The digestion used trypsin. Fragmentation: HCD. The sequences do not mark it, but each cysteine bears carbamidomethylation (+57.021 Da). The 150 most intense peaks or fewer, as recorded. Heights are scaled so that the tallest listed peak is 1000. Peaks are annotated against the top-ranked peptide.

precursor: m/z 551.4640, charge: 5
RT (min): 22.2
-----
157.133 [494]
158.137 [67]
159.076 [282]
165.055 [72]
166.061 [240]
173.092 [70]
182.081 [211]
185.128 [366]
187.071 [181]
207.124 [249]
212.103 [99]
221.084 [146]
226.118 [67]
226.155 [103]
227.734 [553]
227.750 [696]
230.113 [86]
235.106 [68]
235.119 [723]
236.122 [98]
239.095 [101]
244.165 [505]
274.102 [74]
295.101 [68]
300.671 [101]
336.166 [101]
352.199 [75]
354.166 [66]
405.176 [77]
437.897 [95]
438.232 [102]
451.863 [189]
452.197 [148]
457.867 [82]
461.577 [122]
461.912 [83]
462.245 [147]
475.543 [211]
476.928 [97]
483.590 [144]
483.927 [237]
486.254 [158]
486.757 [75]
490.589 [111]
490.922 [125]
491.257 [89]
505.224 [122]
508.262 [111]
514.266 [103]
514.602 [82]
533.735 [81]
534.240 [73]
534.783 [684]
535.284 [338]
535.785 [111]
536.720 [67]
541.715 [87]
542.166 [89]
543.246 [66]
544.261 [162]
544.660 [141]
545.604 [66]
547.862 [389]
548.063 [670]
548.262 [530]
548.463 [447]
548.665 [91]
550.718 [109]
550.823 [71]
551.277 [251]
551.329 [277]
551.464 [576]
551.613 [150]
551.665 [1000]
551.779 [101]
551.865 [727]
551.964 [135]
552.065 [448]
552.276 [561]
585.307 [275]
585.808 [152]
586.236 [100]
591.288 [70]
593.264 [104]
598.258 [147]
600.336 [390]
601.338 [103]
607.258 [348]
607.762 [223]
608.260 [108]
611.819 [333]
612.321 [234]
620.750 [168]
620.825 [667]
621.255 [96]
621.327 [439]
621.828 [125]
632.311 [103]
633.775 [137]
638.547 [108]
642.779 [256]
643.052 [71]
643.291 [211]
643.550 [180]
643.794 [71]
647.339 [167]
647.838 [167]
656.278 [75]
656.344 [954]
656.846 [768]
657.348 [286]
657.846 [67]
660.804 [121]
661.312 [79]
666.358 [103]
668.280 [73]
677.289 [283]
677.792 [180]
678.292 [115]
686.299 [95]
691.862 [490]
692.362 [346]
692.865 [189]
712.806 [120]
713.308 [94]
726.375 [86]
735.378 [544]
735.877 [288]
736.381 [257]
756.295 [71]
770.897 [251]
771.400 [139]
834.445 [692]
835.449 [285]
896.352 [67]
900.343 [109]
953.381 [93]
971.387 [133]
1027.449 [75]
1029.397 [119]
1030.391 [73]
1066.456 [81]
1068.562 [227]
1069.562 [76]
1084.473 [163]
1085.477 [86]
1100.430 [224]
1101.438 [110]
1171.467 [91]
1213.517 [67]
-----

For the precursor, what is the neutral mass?
In daltons, 2752.284, from (m/z − 1.00728) × 5.

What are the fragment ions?
- 244.165: y2
- 600.336: y6
- 300.671: y6^2+
- 834.445: y8
- 486.254: y9^2+
- 1068.562: y10
- 534.783: y10^2+
- 585.307: y11^2+
- 620.825: y12^2+
- 656.344: y13^2+
- 437.897: y13^3+
- 691.862: y14^2+
- 461.577: y14^3+
- 735.378: y15^2+
- 490.589: y15^3+
- 770.897: y16^2+
- 514.266: y16^3+
- 185.128: b2
- 1027.449: b9
- 1084.473: b10
- 1213.517: b11
- 607.258: b11^2+
- 642.779: b12^2+
- 686.299: b13^2+
- 226.155: y2-H2O
- 611.819: y12-H2O^2+
- 726.375: y15-H2O^2+
- 505.224: b9-H2O^2+
- 1066.456: b10-H2O
- 533.735: b10-H2O^2+
- 598.258: b11-H2O^2+
- 633.775: b12-H2O^2+
- 677.289: b13-H2O^2+
- 712.806: b14-H2O^2+
- 157.133: a2
- 547.862: p-H2O^5+
- 548.063: p-NH3^5+
- 551.464: p^5+
- 159.076: int. AS
- 173.092: int. AT
- 187.071: int. GE
- 207.124: int. PH-CO
- 212.103: int. ASA-H2O
- 230.113: int. ASA
- 235.119: int. PH
- 274.102: int. SGE
- 336.166: int. TPH
- 352.199: int. TIH
- 542.166: int. HECD
- 591.288: int. PHPAST
- 158.137: a2 isotope
- 236.122: int. PH isotope
- 438.232: y13^3+ isotope
- 461.912: y14^3+ isotope
- 486.757: y9^2+ isotope
- 490.922: y15^3+ isotope
- 491.257: y15^3+ 2nd isotope
- 514.602: y16^3+ isotope
- 534.240: b10-H2O^2+ isotope
- 535.284: y10^2+ isotope
- 535.785: y10^2+ 2nd isotope
- 548.262: p-NH3^5+ isotope
- 548.463: p-NH3^5+ 2nd isotope
- 548.665: p-NH3^5+ 3rd isotope
- 551.665: p^5+ isotope
- 551.865: p^5+ 2nd isotope
- 552.065: p^5+ 3rd isotope
- 585.808: y11^2+ isotope
- 601.338: y6 isotope
- 607.762: b11^2+ isotope
- 608.260: b11^2+ 2nd isotope
- 612.321: y12-H2O^2+ isotope
- 621.327: y12^2+ isotope
- 621.828: y12^2+ 2nd isotope
- 656.846: y13^2+ isotope
- 657.348: y13^2+ 2nd isotope
- 657.846: y13^2+ 3rd isotope
- 677.792: b13-H2O^2+ isotope
- 678.292: b13-H2O^2+ 2nd isotope
- 692.362: y14^2+ isotope
- 692.865: y14^2+ 2nd isotope
- 713.308: b14-H2O^2+ isotope
- 735.877: y15^2+ isotope
- 736.381: y15^2+ 2nd isotope
- 771.400: y16^2+ isotope
- 835.449: y8 isotope
- 1069.562: y10 isotope
- 1085.477: b10 isotope

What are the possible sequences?
IATIHECDSGEASAAATPHPHPASTPK (prob. 99%)

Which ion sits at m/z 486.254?
That peak, m/z 486.254, is y9^2+: the last 9 residues (HPHPASTPK), charge 2+.

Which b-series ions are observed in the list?
b2, b9, b10, b11, b12 and b13.

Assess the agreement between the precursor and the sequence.
A theoretical m/z of 551.4648 puts the error at -1.4 ppm.